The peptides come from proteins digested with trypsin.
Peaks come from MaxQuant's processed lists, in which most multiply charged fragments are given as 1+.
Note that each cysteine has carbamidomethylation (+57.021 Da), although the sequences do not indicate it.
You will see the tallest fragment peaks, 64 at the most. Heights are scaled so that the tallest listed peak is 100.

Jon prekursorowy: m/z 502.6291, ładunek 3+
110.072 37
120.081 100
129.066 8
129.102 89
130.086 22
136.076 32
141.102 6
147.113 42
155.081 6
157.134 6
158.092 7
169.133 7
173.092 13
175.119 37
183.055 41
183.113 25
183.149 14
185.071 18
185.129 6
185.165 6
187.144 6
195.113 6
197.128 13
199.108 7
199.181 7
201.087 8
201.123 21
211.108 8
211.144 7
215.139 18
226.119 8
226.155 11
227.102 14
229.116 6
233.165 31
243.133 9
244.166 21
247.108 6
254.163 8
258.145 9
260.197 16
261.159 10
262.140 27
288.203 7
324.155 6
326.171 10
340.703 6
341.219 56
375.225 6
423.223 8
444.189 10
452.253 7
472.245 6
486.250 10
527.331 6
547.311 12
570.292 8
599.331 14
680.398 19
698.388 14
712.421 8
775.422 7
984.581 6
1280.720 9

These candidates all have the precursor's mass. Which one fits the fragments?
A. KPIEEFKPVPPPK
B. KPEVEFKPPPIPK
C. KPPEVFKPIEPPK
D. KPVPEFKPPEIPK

Answer: C
The b and y ion matches total 6 for A, 5 for B, 9 for C and 7 for D.

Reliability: near certain, 99%
Peak assignments: {"imm(F)": 120.08, "y1-H2O": 129.10, "y3": 341.22, "y1": 147.11, "y1-NH3": 130.09, "y2": 244.17, "y6": 680.40, "b6": 698.39, "b2": 226.16, "internal PEV": 326.17, "y11": 1280.72, "internal PPEVF": 570.29, "internal PPEV": 423.22, "b4": 452.25, "y6++": 340.70, "internal PPE": 324.16}